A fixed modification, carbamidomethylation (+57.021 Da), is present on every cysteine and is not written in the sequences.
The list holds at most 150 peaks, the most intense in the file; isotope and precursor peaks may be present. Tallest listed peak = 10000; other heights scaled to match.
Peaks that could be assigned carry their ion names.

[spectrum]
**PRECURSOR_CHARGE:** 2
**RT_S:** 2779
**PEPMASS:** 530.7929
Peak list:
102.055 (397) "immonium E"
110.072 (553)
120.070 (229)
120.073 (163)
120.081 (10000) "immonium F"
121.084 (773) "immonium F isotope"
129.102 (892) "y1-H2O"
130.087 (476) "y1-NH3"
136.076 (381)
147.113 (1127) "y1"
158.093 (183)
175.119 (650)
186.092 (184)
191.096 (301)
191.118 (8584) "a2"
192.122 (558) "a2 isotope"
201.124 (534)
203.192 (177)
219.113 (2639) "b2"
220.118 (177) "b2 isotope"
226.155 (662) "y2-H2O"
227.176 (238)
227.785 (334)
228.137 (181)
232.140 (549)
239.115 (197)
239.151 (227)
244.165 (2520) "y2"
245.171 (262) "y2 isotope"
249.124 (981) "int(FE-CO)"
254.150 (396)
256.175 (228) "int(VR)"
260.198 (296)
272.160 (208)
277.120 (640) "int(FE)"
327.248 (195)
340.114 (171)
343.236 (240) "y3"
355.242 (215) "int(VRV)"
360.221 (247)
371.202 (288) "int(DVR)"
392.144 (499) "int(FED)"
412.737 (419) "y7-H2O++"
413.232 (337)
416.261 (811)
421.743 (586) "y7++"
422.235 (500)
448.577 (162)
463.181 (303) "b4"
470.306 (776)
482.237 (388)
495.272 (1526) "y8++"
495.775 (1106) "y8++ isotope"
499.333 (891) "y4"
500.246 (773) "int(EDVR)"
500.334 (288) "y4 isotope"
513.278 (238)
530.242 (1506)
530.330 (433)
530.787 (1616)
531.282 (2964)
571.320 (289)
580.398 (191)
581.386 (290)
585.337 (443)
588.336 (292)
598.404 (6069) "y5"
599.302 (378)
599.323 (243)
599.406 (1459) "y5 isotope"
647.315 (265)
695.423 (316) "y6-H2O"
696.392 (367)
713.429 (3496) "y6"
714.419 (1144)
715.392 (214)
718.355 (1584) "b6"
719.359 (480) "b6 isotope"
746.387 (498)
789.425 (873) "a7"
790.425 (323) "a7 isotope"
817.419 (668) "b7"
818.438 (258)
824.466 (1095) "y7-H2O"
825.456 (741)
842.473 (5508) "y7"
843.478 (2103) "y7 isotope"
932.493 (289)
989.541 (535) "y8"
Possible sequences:
#1 AFEDVRVPK, 0.99
Elemental formula: C48H77N13O14; Calculated monoisotopic mass: 1059.5713 Da; Explained intensity: 74%; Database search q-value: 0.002; Taxon: Mus musculus; Neutral mass: 1059.571 Da; Residues the ladder does not order: none

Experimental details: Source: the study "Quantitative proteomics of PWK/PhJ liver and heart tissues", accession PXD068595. In terms of species, the sample is from Mus musculus. Conditions of this sample: strain: PWK/PhJ; material: heart. Digestion protease: trypsin. Run on Orbitrap Exploris 480, fragmented with HCD.